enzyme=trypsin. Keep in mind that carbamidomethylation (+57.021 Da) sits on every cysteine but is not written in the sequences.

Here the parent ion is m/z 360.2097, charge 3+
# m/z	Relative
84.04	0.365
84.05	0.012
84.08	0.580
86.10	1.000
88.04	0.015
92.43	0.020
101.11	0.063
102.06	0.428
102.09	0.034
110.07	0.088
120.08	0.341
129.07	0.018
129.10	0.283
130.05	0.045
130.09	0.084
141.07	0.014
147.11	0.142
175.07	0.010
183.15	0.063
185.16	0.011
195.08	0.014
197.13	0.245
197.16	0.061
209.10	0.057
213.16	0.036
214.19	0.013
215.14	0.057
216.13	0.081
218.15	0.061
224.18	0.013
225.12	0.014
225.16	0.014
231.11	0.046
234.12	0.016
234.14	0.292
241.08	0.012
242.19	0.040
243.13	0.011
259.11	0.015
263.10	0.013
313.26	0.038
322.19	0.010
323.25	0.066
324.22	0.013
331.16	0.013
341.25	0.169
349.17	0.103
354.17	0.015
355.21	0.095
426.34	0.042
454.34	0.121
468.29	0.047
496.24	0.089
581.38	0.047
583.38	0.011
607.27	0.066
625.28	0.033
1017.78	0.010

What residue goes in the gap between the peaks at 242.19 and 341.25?
Between the peaks lies a gap of 99.06, matching valine (V), for which the residue mass is 99.07.

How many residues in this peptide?
Residues: 9.

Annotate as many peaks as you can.
y1 147.11
y2 234.14
y3 349.17
y4 496.24
y5 625.28
b2 242.19
b3 341.25
b4 454.34
b5 583.38
y1-H2O 129.10
y1-NH3 130.09
y2-H2O 216.13
y3-H2O 331.16
y5-H2O 607.27
b2-H2O 224.18
b2-NH3 225.16
b3-H2O 323.25
b3-NH3 324.22
a1 101.11
a2 214.19
a3 313.26
a4 426.34
int. LV-CO 185.16
int. LV 213.16
int. IE-CO 215.14
int. IE-H2O 225.12
int. IE 243.13
int. FD 263.10
Imm-E-H2O 84.04
Imm-K-NH3 84.08
Imm-L/I 86.10
Imm-D 88.04
Imm-E 102.06
Imm-F 120.08

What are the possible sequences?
{"KLVIEFDSK": "confident, 99%"}